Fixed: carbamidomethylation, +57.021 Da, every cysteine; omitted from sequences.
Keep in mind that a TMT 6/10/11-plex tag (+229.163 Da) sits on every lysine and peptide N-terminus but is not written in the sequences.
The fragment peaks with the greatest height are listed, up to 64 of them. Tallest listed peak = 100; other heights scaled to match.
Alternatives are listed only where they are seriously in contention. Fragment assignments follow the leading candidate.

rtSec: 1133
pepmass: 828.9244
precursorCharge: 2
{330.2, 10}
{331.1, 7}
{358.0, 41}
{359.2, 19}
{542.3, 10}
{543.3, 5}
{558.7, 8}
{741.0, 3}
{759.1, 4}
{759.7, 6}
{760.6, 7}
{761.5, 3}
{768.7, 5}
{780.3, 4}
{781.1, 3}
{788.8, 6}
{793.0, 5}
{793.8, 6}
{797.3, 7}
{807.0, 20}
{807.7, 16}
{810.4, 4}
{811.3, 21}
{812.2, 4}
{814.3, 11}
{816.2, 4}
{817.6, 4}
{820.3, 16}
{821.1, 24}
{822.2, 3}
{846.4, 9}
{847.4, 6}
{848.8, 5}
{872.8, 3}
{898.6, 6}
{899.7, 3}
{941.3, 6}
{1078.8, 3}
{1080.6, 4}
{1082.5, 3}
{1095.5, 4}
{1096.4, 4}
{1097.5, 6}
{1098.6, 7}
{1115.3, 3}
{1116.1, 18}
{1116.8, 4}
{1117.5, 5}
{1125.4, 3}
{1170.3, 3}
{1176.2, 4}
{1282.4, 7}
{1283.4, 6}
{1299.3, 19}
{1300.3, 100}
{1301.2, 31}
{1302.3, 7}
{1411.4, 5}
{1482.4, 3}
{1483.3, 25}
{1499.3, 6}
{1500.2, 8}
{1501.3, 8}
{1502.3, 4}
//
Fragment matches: y8 at 846.4; y11 at 1115.3; y13 at 1299.3; b1 at 358.0; b3 at 542.3; b6 at 811.3; b9 at 1096.4; y11-H2O at 1097.5; a1 at 330.2; b6 M+1 at 812.2
Suggested sequence: QPSPATSPTPSSDR
Certainty: 90%
PTMs: only the fixed ones; Calculated mass: 1655.8318 Da; Matched intensity: 21%; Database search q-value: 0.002; Taxon: Mus musculus; Precursor neutral mass: 1655.834 Da; Order not shown by the fragments: P2-S3, P4-T6, S7-T9, P10-R14

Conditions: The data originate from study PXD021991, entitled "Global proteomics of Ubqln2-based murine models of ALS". Species in the dataset: Homo sapiens and Mus musculus. The peptides come from proteins digested with trypsin. Precursors were fragmented using CID. MS2 resolution: low (0.5 m/z tolerance).